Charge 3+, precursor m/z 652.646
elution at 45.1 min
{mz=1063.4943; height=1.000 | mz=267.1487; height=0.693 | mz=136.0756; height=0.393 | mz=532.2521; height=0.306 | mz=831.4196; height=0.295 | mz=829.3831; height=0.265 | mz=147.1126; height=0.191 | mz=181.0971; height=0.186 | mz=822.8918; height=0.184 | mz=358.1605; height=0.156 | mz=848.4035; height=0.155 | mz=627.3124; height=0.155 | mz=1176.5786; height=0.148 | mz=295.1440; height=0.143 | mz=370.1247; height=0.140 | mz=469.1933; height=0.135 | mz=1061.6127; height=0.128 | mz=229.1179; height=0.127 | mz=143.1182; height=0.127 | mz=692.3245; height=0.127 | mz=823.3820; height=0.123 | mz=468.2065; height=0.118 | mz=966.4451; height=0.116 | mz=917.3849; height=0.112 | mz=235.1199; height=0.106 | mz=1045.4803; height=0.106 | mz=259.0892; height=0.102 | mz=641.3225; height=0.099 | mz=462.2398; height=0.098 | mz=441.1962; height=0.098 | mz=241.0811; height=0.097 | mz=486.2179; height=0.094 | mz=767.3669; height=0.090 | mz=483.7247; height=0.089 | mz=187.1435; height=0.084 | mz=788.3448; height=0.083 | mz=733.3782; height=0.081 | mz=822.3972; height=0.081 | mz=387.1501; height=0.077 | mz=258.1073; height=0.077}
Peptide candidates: {"FFQEEVIPHHTEWEK": "99%"}
PTMs: none
Molecular formula: C92H126N22O26
Monoisotopic mass: 1954.9214 Da
Intensity explained: 61%
Bond coverage: 8 of 14
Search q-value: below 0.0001
Protein: Long-chain specific acyl-CoA dehydrogenase, mitochondrial (Acadl, P51174)
Protein positions: 67-81
Protein's organism: Mus musculus
Order not fixed by the main ion series: E4-V6, T11-E14
Fragment ions:
ion	m/z
y1+	147.1126
EV internal	229.1179
PH internal	235.1199
QE internal	258.1073
a2+	267.1487
b2+	295.1440
EEV internal	358.1605
QEE internal	387.1501
y7++	483.7247
QEEV internal	486.2179
y8++	532.2521
y5+	692.3245
y12++	767.3669
PHHTEW internal	788.3448
y13-H2O++	822.3972
y13-NH3++	822.8918
y6+	829.3831
y7+	966.4451
y8-H2O+	1045.4803
y8+	1063.4943
y9+	1176.5786

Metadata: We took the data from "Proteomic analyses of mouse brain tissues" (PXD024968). Organism of origin: Mus musculus. The digesting enzyme was trypsin. Measured on Q Exactive HF (HCD).